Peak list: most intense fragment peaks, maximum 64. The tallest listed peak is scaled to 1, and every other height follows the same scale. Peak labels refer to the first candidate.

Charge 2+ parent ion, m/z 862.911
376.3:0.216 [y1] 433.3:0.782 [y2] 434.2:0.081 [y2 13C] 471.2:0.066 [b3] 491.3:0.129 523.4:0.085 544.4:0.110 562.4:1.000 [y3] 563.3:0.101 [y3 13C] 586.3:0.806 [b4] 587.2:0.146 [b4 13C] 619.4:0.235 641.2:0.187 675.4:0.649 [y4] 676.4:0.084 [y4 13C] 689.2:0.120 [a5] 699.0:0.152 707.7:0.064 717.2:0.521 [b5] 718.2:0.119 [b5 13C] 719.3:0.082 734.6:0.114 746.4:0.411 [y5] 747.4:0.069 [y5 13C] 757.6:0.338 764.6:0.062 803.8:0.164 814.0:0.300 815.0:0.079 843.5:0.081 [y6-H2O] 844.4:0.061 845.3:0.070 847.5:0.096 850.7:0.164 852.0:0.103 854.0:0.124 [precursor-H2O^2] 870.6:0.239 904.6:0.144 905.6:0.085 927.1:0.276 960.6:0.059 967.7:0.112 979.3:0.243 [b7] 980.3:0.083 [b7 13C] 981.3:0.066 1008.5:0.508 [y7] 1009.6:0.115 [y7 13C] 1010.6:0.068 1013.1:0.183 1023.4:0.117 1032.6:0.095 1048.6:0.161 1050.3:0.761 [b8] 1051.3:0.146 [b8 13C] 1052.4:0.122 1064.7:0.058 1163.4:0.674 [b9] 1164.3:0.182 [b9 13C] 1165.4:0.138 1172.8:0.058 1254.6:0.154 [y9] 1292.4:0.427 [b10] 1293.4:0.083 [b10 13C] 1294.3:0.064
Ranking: {"C(nem)LEDMFDALEGK(tmt)": "very high"}
Modifications: N-ethylmaleimide on C1 and a TMT 6/10/11-plex tag on K12
Elemental formula: C72[13C]4H118N15[15N]O25S2
Theoretical neutral mass: 1723.8000 Da
Explained intensity: 65%
Backbone bonds with an ion: 8 of 11
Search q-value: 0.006
Protein match: Carnitine O-palmitoyltransferase 2, mitochondrial (Cpt2, P52825)
Residues: 643-654
Protein's organism: Mus musculus
Precursor neutral mass: 1723.807 Da
Residues whose order the peaks leave open: C1-E3, F6-D7

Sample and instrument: organism=Mus musculus. Proteolysis was carried out with trypsin. Fragment spectra were generated by CID and measured on LTQ Orbitrap Velos. Fragment m/z values are accurate only to about 0.5.